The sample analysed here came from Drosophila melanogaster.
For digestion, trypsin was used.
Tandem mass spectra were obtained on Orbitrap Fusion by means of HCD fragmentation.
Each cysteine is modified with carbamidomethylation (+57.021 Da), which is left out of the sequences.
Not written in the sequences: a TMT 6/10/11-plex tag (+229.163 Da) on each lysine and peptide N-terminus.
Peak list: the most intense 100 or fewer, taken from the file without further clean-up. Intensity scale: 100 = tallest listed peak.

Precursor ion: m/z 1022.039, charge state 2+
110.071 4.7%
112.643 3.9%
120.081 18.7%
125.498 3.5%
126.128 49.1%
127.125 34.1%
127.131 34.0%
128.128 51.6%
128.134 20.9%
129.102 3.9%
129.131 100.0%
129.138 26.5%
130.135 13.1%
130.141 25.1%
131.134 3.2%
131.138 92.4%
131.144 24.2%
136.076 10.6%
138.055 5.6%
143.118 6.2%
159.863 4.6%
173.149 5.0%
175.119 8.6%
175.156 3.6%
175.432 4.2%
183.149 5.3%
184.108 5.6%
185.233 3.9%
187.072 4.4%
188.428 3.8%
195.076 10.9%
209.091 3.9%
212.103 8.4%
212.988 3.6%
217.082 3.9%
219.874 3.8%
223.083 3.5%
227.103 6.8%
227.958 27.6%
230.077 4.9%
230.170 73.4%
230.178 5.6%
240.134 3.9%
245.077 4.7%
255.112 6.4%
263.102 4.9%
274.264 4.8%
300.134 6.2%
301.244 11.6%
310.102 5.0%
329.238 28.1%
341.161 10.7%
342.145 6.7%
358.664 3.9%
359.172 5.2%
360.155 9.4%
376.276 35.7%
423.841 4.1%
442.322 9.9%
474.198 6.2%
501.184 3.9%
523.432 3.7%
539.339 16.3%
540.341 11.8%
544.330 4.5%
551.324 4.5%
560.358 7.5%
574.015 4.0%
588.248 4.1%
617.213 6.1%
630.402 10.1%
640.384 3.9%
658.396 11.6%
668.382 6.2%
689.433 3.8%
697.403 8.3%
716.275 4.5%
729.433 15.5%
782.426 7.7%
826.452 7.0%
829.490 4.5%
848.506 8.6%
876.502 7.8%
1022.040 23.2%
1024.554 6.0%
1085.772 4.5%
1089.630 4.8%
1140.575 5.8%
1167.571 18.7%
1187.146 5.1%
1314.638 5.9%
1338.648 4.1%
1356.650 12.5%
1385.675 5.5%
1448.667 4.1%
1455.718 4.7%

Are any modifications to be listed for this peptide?
None to report.

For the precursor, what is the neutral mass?
The expression (m/z − 1.00728) × 2 evaluates to 2042.063 Da.

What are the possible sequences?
{"VISEAFPEDEGTYK": "almost certain"}

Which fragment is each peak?
y1 +K = 376.276 | y2 +Y = 539.339 | y3 +T = 640.384 | y4 +G = 697.403 | y5 +E = 826.452 | y8 +PED = 1167.571 | y9 +F = 1314.638 | y10 +A = 1385.675 | b1 +V = 329.238 | b2 +I = 442.322 | b4 +SE = 658.396 | b5 +A = 729.433 | b6 +F = 876.502 | a1 = 301.244 | a4 = 630.402 | a6 = 848.506 | precursor²⁺ = 1022.040 | imm F = 120.081 | imm Y = 136.076 | tag ion = 230.170 | reporter ion = 126.128 | reporter ion = 127.125 | reporter ion = 127.131 | reporter ion = 128.128 | reporter ion = 128.134 | reporter ion = 129.131 | reporter ion = 129.138 | reporter ion = 130.135 | reporter ion = 130.141 | reporter ion = 131.134 | reporter ion = 131.138 | reporter ion = 131.144 | y2+i = 540.341